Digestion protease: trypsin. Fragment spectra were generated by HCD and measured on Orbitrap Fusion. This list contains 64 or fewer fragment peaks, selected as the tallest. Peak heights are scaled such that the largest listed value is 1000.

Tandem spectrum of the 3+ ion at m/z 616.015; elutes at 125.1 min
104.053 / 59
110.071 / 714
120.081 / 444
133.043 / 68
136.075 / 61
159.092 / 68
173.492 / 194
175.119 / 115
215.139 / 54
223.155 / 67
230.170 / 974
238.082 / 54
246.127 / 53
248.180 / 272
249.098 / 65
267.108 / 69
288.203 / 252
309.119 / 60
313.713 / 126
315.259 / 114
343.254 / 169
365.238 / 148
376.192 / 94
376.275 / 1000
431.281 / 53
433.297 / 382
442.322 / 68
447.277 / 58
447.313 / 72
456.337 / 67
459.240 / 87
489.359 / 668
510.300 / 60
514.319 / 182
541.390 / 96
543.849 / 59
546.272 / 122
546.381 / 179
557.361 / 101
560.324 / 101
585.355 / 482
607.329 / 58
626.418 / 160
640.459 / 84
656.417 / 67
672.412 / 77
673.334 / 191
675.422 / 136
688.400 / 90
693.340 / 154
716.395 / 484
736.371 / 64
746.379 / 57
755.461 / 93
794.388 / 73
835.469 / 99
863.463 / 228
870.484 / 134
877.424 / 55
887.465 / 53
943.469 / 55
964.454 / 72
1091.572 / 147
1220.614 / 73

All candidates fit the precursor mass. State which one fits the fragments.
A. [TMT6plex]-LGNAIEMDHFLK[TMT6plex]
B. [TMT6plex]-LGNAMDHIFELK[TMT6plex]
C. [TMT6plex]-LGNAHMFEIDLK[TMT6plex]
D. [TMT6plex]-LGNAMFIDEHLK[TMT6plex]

D, peptide [TMT6plex]-LGNAMFIDEHLK[TMT6plex]. Ion types: b and y; matched: 5 for A, 6 for B, 5 for C and 13 for D.

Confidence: 99%
Interpreted peaks:
- 104.053: imm(M)
- 110.071: imm(H)
- 120.081: imm(F)
- 230.170: tag ion
- 249.098: int. EH-H2O
- 267.108: int. EH
- 313.713: y3++
- 315.259: a1
- 343.254: b1
- 376.275: y1
- 489.359: y2
- 514.319: b3
- 557.361: a4
- 585.355: b4
- 626.418: y3
- 688.400: a5
- 716.395: b5
- 755.461: y4
- 835.469: a6
- 863.463: b6
- 870.484: y5
- 1091.572: b8
- 1220.614: b9